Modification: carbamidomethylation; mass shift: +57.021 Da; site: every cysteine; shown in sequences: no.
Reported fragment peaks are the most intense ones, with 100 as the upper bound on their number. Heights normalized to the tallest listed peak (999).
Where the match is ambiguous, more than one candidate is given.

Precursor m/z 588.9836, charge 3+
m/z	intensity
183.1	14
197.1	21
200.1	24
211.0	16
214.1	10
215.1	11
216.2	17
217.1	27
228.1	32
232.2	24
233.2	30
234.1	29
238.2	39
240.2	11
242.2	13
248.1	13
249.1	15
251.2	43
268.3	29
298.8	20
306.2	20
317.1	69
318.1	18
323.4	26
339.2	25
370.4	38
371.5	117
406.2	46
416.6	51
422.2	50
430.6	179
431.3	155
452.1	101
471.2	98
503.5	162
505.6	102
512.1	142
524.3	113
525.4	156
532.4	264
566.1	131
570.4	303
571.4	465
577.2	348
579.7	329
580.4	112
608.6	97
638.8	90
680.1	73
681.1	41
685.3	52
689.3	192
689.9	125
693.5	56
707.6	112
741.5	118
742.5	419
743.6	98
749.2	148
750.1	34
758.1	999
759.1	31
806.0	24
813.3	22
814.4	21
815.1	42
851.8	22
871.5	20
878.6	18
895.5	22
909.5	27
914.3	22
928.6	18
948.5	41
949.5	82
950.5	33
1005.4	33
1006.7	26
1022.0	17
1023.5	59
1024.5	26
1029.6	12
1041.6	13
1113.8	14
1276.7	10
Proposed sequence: NK[+8.0142]HTYQNEPLPNR[+10.0083]K[+8.0142] [firm]
Chemical formula: C57[13C]18H119N17[15N]8O23 | Theoretical neutral mass: 1763.9277 Da | Matched intensity: 42% | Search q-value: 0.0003 | Protein match: Uncharacterized protein (NWMN_1631, A0A0H3KH29) | Position in protein: 13-26 | Neutral mass: 1763.929 Da | Order not shown by the fragments: N1-K2, Y5-N7, P9-L10, P11-R13
Identified fragments:
233.2 b2-H2O+
251.2 b2+
370.4 b3-H2O+
471.2 b4-H2O+
503.5 b8-H2O++
505.6 y12+++
512.1 b8++
532.4 y4+
608.6 b10-H2O++
638.8 y10++
689.3 y11++
742.5 y6+
743.6 y6+ 13C
749.2 y12-H2O++
758.1 y12++
806.0 b13++
871.5 y7+
1005.4 b8-H2O+
1023.5 b8+
1024.5 b8+ 13C
1276.7 y10+

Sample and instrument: Derived from Staphylococcus aureus subsp. aureus str. Newman. Recorded for this sample: strain: Newman; material: cells; medium: chemically defined medium without methionine; treatment: methionine addition after methionine deprivation; dose: 10 mM methionine. The digesting enzyme was trypsin. Fragment masses are of low resolution, good to about 0.5 m/z.